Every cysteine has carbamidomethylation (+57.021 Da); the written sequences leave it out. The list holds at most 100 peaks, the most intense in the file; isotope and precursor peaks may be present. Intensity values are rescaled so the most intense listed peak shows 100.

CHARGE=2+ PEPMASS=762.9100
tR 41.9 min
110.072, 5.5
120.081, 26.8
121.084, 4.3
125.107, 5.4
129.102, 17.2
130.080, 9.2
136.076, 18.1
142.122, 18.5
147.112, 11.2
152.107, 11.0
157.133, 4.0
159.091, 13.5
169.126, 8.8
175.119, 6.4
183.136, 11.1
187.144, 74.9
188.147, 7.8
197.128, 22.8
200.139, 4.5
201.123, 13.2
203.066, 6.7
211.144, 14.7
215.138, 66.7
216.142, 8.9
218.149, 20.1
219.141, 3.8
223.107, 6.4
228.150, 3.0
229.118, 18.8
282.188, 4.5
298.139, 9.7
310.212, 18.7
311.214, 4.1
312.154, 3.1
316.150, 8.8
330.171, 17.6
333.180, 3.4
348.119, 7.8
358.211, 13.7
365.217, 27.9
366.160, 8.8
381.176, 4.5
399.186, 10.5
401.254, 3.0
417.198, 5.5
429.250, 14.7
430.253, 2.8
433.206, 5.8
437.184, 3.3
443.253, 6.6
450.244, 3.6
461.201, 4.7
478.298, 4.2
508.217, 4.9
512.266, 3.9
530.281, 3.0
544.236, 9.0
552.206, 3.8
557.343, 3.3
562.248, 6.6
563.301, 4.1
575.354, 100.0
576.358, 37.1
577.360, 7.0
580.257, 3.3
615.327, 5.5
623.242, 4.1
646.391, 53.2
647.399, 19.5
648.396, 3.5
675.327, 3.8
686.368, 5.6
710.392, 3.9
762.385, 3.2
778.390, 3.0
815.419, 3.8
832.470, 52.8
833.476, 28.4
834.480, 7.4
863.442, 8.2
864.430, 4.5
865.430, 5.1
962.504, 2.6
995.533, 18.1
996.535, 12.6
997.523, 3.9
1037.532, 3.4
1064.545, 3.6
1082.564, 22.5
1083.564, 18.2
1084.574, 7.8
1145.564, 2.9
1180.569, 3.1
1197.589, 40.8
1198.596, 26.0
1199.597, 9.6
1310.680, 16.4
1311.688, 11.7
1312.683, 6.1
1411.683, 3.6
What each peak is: 147.112 y1 +K; 218.149 y2 +A; 365.217 y3 +F; 478.298 y4 +L; 575.354 y5 +P; 646.391 y6 +A; 832.470 y7 +W; 995.533 y8 +Y; 1082.564 y9 +S; 1197.589 y10 +D; 1310.680 y11 +I; 215.138 b2 +LT; 443.253 b4 +ID; 530.281 b5 +S; 129.102 y1-H2O; 200.139 y2-H2O; 201.123 y2-NH3; 1064.545 y9-H2O; 1180.569 y10-NH3; 197.128 b2-H2O; 310.212 b3-H2O; 512.266 b5-H2O; 675.327 b6-H2O; 187.144 a2; 203.066 internal-DS; 211.144 internal-PL; 229.118 internal-ID; 298.139 internal-IDS-H2O; 316.150 internal-IDS; 358.211 internal-PLF; 417.198 internal-TIDS; 429.250 internal-APLF; 437.184 internal-SYW; 508.217 internal-SYWA; 552.206 internal-DSYW; 120.081 imm(F); 136.076 imm(Y); 159.091 imm(W); 121.084 imm(F) isotope; 188.147 a2 isotope; 216.142 b2 isotope; 311.214 b3-H2O isotope; 430.253 internal-APLF isotope; 576.358 y5 isotope; 577.360 y5 2nd isotope; 647.399 y6 isotope; 648.396 y6 2nd isotope; 833.476 y7 isotope; 834.480 y7 2nd isotope; 996.535 y8 isotope; 1083.564 y9 isotope; 1084.574 y9 2nd isotope; 1198.596 y10 isotope; 1199.597 y10 2nd isotope; 1311.688 y11 isotope; 1312.683 y11 2nd isotope
Proposed sequence: LTIDSYWAPLFAK
Posterior probability: 99%
Mods: none
Calculated monoisotopic mass: 1523.8024 Da
Share of listed intensity explained: 79%
Bonds covered: 11 of 12
Measured neutral mass: 1523.805 Da
Order not fixed by the main ion series: L1-T2

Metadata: In terms of species, the sample is from Musa AAB Group. Lyophilized fruit pulp; phenol extraction with ammonium acetate precipitation; 20 µg protein trypsin digested, C18 spin column cleanup; Ultimate 3000 UPLC with Q Exactive Orbitrap; label-free quantification in Progenesis with Mascot search. Enzymatic digestion was performed using trypsin. Recorded on Q Exactive.